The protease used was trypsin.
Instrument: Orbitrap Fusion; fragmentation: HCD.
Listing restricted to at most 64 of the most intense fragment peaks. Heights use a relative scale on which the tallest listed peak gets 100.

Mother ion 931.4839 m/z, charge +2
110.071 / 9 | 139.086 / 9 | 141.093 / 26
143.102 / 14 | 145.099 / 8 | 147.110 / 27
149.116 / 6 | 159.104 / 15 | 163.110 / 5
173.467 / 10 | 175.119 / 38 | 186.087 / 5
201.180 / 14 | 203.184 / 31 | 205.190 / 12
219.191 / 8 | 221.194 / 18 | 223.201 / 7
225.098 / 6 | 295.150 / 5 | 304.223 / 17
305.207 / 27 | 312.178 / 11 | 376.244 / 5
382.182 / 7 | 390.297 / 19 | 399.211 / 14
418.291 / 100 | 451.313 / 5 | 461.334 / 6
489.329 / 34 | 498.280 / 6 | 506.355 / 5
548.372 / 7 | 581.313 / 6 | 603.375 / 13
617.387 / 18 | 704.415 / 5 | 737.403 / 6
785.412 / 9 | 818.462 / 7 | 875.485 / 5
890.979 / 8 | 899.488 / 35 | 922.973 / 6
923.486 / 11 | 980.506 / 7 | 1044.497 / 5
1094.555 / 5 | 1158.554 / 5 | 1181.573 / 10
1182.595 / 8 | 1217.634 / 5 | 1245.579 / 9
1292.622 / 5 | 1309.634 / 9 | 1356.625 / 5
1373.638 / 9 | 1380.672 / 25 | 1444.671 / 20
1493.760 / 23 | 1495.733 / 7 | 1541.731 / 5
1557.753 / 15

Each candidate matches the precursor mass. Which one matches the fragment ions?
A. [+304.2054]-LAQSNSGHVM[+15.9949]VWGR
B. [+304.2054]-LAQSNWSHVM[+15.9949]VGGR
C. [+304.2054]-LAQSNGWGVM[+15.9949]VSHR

(C)

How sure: 95%
Assigned peaks: {"110.071": "immonium H", "175.119": "y(1)", "225.098": "int. SH", "295.150": "y(2)-17", "312.178": "y(2)", "382.182": "y(3)-17", "390.297": "a(1)", "399.211": "y(3)", "418.291": "b(1)", "461.334": "a(2)", "489.329": "b(2)", "498.280": "y(4)", "581.313": "y(5)-64", "617.387": "b(3)", "704.415": "b(4)", "737.403": "y(7)-64", "818.462": "b(5)", "875.485": "b(6)", "899.488": "p-64^2", "922.973": "p-17^2", "923.486": "y(8)-64", "980.506": "y(9)-64", "1044.497": "y(9)", "1158.554": "y(10)", "1181.573": "y(11)-64", "1217.634": "b(9)", "1245.579": "y(11)", "1309.634": "y(12)-64", "1356.625": "y(12)-17", "1373.638": "y(12)", "1380.672": "y(13)-64", "1444.671": "y(13)"}